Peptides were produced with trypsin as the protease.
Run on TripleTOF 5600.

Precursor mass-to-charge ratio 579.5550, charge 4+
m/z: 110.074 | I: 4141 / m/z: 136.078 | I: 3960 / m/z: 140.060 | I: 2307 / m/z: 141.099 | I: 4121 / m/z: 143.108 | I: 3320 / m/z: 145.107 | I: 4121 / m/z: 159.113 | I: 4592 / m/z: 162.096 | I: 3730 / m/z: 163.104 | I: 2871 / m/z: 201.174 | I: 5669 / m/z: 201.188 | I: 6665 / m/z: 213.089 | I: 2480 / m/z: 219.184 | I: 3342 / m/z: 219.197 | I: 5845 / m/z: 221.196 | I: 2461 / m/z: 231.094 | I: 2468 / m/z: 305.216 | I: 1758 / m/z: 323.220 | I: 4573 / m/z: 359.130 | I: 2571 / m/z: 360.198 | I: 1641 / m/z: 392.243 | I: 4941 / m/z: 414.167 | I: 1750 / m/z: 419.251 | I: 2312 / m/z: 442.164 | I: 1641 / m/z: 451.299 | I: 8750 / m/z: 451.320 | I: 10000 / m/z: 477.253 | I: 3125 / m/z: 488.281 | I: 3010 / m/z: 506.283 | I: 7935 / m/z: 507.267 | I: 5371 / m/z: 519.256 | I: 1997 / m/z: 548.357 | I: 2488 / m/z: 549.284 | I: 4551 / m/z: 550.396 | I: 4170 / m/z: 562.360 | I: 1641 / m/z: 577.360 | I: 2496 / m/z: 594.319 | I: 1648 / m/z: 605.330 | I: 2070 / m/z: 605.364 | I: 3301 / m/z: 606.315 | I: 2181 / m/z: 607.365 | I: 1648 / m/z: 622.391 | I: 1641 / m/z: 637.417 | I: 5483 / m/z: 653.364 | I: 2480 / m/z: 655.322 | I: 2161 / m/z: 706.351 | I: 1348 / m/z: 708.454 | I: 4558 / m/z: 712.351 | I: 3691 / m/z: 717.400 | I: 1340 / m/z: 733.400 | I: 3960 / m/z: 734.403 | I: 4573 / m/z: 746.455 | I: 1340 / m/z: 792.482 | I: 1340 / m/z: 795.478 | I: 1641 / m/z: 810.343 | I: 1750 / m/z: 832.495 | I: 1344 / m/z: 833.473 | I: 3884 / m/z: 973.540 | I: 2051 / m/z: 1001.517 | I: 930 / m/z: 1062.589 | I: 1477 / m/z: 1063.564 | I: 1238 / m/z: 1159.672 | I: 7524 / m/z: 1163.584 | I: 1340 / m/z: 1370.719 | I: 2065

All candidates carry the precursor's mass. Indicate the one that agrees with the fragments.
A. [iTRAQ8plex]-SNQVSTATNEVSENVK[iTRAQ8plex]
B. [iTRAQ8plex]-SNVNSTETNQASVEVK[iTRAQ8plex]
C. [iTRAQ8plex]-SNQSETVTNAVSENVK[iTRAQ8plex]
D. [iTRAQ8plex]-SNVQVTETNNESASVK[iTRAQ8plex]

The answer is D, [iTRAQ8plex]-SNVQVTETNNESASVK[iTRAQ8plex].

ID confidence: 99%
Marked peaks: [(392.243, "b1"), (451.320, "y1"), (488.281, "b2-H2O"), (506.283, "b2"), (550.396, "y2"), (577.360, "a3"), (605.364, "b3"), (637.417, "y3"), (708.454, "y4"), (733.400, "b4"), (795.478, "y5"), (832.495, "b5"), (1062.589, "b7")]